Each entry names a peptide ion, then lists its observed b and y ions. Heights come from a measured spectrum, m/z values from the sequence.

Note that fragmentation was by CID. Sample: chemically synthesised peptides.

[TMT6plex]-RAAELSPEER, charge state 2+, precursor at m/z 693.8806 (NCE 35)
304.162 63 y2
386.271 9 b1
430.211 5 y7++
433.204 6 y3
457.308 3 b2
465.730 6 y8++
477.782 3 b7++
501.249 4 y9++
528.346 15 b3
530.257 17 y4
542.303 10 b8++
606.825 19 b9++
617.289 6 y5
657.388 50 b4
730.373 38 y6
770.472 9 b5
857.504 18 b6
930.453 5 y8
954.557 4 b7
1001.490 37 y9
1083.600 100 b8
1212.642 35 b9

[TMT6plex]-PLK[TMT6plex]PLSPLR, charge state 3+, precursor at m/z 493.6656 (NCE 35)
175.119 18 y1
385.256 25 y3
399.286 74 b3++
440.307 9 b2
447.812 3 b4++
472.288 6 y4
504.355 12 b5++
520.345 11 y7++
547.871 50 b6++
576.887 4 y8++
585.372 2 y5
596.397 8 b7++
652.939 100 b8++
682.425 49 y6
797.565 3 b3
1094.734 2 b6

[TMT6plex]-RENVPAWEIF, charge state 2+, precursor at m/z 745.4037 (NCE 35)
279.170 2 y2
386.271 3 b1
408.213 2 y3
413.243 2 b5++
448.761 6 b6++
515.314 2 b2
541.801 18 b7++
594.292 1 y4
606.322 100 b8++
629.357 5 b3
662.864 62 b9++
728.425 19 b4
762.382 4 y6
825.478 1 b5
861.451 1 y7
896.515 9 b6
1082.594 6 b7
1211.637 13 b8
1324.721 1 b9